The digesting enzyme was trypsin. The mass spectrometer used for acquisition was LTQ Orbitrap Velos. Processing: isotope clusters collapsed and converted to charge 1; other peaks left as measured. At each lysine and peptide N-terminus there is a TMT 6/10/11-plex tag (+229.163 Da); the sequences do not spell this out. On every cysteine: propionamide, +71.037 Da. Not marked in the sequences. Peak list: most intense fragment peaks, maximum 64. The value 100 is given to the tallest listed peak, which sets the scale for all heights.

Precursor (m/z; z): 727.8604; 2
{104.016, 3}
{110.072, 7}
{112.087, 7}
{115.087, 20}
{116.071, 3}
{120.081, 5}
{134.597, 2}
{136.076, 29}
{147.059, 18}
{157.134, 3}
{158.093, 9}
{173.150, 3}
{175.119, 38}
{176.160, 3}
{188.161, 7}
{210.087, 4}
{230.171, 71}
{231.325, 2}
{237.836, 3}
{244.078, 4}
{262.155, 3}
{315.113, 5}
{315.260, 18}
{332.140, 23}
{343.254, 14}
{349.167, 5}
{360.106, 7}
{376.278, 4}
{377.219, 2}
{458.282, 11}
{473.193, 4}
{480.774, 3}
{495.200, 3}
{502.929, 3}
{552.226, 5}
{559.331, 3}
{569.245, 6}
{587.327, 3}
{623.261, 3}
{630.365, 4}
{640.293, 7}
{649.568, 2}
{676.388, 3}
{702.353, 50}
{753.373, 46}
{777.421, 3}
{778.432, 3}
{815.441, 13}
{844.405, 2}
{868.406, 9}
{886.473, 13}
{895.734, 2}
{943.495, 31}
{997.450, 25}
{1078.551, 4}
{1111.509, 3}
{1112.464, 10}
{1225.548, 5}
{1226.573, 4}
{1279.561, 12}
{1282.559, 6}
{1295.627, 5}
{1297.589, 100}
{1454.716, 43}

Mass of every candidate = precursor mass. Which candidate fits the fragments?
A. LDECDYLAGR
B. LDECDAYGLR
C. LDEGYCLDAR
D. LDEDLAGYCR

LDEDLAGYCR, listed as D. The number of matched b and y ions is 7 for A, 7 for B, 7 for C and 15 for D.

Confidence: 99%
Assigned peaks: 112.087 = imm. R-NH3 | 136.076 = imm. Y | 158.093 = y1-NH3+ | 175.119 = y1+ | 230.171 = cleaved tag | 315.260 = a1+ | 332.140 = y2-NH3+ | 343.254 = b1+ | 349.167 = y2+ | 360.106 = int. DED | 458.282 = b2+ | 495.200 = y3-NH3+ | 552.226 = y4-NH3+ | 559.331 = a3+ | 569.245 = y4+ | 587.327 = b3+ | 623.261 = y5-NH3+ | 640.293 = y5+ | 702.353 = b4+ | 753.373 = y6+ | 815.441 = b5+ | 868.406 = y7+ | 886.473 = b6+ | 943.495 = b7+ | 997.450 = y8+ | 1112.464 = y9+ | 1454.716 = prec+